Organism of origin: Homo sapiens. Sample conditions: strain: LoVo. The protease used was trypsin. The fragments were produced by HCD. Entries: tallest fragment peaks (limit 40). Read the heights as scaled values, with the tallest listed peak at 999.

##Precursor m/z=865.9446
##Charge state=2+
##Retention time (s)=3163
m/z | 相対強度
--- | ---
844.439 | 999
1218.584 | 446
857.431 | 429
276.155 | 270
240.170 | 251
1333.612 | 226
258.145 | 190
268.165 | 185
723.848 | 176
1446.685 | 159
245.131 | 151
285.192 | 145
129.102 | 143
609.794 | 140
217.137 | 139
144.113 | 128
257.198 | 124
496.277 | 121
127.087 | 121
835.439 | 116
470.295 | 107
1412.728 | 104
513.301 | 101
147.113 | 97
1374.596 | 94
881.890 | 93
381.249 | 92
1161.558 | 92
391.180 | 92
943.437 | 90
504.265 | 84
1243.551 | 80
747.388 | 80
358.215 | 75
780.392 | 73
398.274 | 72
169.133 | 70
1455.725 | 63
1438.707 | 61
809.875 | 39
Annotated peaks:
mz,ion
129.102,y1-H2O
144.113,a1
147.113,y1
257.198,a2
258.145,y2-H2O
268.165,b2-NH3
276.155,y2
285.192,b2
381.249,b3-NH3
391.180,y3
398.274,b3
496.277,b4-NH3
504.265,y4
513.301,b4
609.794,y11^2
723.848,y13^2
747.388,y6
780.392,y14^2
857.431,p-NH3^2
1161.558,y10
1218.584,y11
1333.612,y12
1438.707,b13-NH3
1446.685,y13
1455.725,b13
Candidate: (+43.01)-KLLDGPSTEKDLDEK [0.99]
Molecular formula: C73H123N19O29
Calculated mass: 1729.8734 Da
Explained intensity: 60%
Bond coverage: 10 of 14
Protein match: Transcription elongation factor A protein 1 (TCEA1, P23193)
Location: 75-89
Measured neutral mass: 1729.875 Da
Residues the ladder does not order: P6-E9, K10-D11